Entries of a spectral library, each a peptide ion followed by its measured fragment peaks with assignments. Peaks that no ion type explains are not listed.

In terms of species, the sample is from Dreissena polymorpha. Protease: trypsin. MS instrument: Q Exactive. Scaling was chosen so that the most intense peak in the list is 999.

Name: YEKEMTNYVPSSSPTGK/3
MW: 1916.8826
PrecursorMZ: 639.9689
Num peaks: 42
136.076 559 immonium Y
147.112 72 y1
157.098 36 PS-CO internal
167.082 13 PS-H2O internal
181.097 13 PT-H2O internal
185.093 53 PS internal
186.123 41 y2-H2O
199.108 21 PT internal
204.134 117 y2
216.099 44 TN internal
240.134 30 EK-H2O internal
250.119 38 NY-CO internal
258.147 12 EK internal
265.119 78 a2
278.112 18 NY internal
293.113 58 b2
305.183 36 y3
341.148 39 b5++
359.154 18 PSSS internal
379.160 18 TNY internal
380.696 212 y8++
384.224 79 y4-H2O
402.235 376 y4
448.695 17 b7++
489.268 83 y5
530.225 35 b8++
532.239 13 b4-H2O
550.252 35 b4
557.255 39 PSSSPT internal
576.298 114 y6
645.317 16 y7-H2O
663.331 181 y7
681.293 34 b5
742.372 82 y8-H2O
750.320 47 b13-NH3++
760.384 999 y8
782.341 37 b6
878.379 36 b7-H2O
879.355 67 b7-NH3
896.383 114 b7
1042.424 53 b8-NH3
1059.437 77 b8
Reliability: 0.99

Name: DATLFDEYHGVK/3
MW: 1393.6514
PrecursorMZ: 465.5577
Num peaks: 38
102.055 54 immonium E
110.072 315 immonium H
120.081 999 immonium F
129.102 281 y1-H2O
130.086 153 y1-NH3
136.076 335 immonium Y
147.113 195 y1
159.077 754 a2
187.071 274 b2
187.144 761 TL-CO internal
195.088 68 HG internal
197.128 92 TL-H2O internal
215.139 148 TL internal
233.165 212 LF-CO internal
235.107 79 FD-CO internal
245.078 22 DE internal
246.180 17 y2
261.157 72 LF internal
263.103 109 FD internal
270.108 91 b3-H2O
288.118 62 b3
294.153 61 HGV internal
301.128 29 YH internal
302.165 18 y5++
303.202 171 y3
357.677 19 y6-H2O++
392.145 22 FDE internal
424.200 67 y7++
440.262 203 y4
487.191 17 EYHG internal
497.735 111 y8++
545.197 25 DEYH internal
603.327 158 y5
714.357 32 y6-H2O
732.370 143 y6
829.388 51 y7-H2O
847.393 309 y7
994.464 231 y8
Reliability: 0.99

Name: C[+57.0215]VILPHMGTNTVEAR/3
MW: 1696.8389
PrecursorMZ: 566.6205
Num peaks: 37
133.043 134 a1
175.119 113 y1
185.165 20 VI-CO internal
199.181 105 IL-CO internal
207.123 85 PH-CO internal
213.160 57 VI internal
216.097 16 TN internal
227.175 60 IL internal
232.111 999 a2
235.119 483 PH internal
246.155 219 y2
260.106 261 b2
269.107 55 HM internal
348.200 18 LPH internal
366.158 56 PHM internal
373.190 93 b3
375.203 36 y3
474.262 25 y4
549.265 17 y10-H2O++
549.755 20 y10-NH3++
558.265 268 y10++
575.318 20 y5
597.785 45 y11-H2O++
606.790 322 y11++
653.812 18 b12-NH3++
654.329 17 y12-H2O++
663.332 24 y12++
689.353 16 y6
719.878 15 y13++
790.405 51 y7
829.425 20 y8-H2O
847.426 419 y8
960.456 24 y9-H2O
961.444 16 y9-NH3
978.466 532 y9
1115.516 98 y10
1212.579 127 y11
Reliability: 0.99